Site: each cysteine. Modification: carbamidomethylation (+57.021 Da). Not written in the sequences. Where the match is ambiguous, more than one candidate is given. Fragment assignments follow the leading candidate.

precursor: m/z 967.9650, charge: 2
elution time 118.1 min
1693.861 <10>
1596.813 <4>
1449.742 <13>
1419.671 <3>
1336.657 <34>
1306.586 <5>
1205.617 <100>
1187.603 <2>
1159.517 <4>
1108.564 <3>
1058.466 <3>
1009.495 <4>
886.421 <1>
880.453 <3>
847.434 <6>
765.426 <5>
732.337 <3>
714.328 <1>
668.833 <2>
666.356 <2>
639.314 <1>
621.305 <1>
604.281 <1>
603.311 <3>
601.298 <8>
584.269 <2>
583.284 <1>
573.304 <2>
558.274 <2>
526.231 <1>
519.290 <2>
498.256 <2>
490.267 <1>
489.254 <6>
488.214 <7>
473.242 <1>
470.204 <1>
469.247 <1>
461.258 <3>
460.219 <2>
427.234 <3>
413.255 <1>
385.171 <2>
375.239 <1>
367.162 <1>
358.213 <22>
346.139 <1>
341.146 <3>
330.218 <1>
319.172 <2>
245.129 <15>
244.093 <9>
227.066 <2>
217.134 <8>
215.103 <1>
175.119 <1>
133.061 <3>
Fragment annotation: 175.12 [y1 +R] | 886.42 [y6] | 1058.47 [y8 +GD] | 1159.52 [y9 +T] | 1306.59 [y10 +F] | 1419.67 [y11 +L] | 215.10 [b2 +DV] | 385.17 [b4-H2O] | 498.26 [b5-H2O]
Top candidate: DVTSLLFTGDFQSWYR (confidence 0.90)
Mods: none
Elemental formula: C90H127N21O27
Explained intensity: 7%
Bonds covered: 7 of 15
Residues whose order the peaks leave open: D1-V2, T3-L5, G9-D10, F11-Y15

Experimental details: The origin of the sample is Methylocystis hydrogenophila. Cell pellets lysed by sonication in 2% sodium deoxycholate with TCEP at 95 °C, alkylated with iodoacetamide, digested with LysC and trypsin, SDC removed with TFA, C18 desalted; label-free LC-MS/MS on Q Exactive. Experimental condition: strain: SC2; material: cells. Digestion enzyme: trypsin. The mass spectrometer was Q Exactive.